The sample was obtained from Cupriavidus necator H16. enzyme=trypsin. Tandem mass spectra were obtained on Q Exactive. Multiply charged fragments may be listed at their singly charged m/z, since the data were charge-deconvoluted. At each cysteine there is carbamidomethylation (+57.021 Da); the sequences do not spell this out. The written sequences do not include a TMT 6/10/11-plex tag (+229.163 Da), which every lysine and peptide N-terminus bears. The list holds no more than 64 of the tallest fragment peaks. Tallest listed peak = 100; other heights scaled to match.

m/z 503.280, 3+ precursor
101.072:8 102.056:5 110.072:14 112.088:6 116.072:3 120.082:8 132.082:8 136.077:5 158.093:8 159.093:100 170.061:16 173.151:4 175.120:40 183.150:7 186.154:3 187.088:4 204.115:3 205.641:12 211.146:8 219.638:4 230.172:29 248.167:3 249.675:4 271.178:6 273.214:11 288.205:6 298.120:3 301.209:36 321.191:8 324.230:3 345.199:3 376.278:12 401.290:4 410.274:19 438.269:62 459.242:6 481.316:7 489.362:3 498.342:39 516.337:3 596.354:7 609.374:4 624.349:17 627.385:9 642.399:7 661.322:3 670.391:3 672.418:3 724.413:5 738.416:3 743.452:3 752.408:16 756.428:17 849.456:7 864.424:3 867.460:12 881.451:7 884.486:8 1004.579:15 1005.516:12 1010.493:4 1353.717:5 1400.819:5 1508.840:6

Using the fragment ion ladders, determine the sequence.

A precursor at m/z 503.280 with charge 3+ means a neutral mass of 1506.818 Da.

y ions in order from the C-terminus, measured from water plus a proton (19.018):
y1 175.120: +156.102 = R
y2 288.205: +113.085 = L/I
y3 401.290: +113.085 = L/I
y4 498.342: +97.052 = P
y5 627.385: +129.043 = E
y6 756.428: +129.043 = E
y7 884.486: +128.058 = Q
Subtracting the last y ion from MH+: 623.34 = a gap, left open

b series | from N-terminus | start H+ (1.007):
b1 301.209: +300.202 = A with the terminal +229.16
b2 438.269: +137.060 = H
b3 624.349: +186.080 = W
b4 752.408: +128.059 = Q
b5 881.451: +129.043 = E
b6 1010.493: +129.042 = E

The peptide matched here is AHWQEEPLLR; its mass is calculated as 1506.815 Da. The ladders do not distinguish L from I.

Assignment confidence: 0.99
Fragment assignments: 101.07 [Q immonium] | 102.06 [E immonium] | 110.07 [H immonium] | 112.09 [R-NH3 immonium] | 158.09 [y1-NH3] | 159.09 [W immonium] | 175.12 [y1] | 183.15 [int PL-CO] | 211.15 [int PL] | 219.64 [b2²⁺] | 230.17 [tag ion] | 249.68 [y4²⁺] | 271.18 [y2-NH3] | 273.21 [a1] | 288.21 [y2] | 301.21 [b1] | 324.23 [int PLL] | 401.29 [y3] | 410.27 [a2] | 438.27 [b2] | 481.32 [y4-NH3] | 498.34 [y4] | 596.35 [a3] | 609.37 [y5-H2O] | 624.35 [b3] | 627.39 [y5] | 724.41 [a4] | 738.42 [y6-H2O] | 752.41 [b4] | 756.43 [y6] | 864.42 [b5-NH3] | 867.46 [y7-NH3] | 881.45 [b5] | 884.49 [y7] | 1010.49 [b6]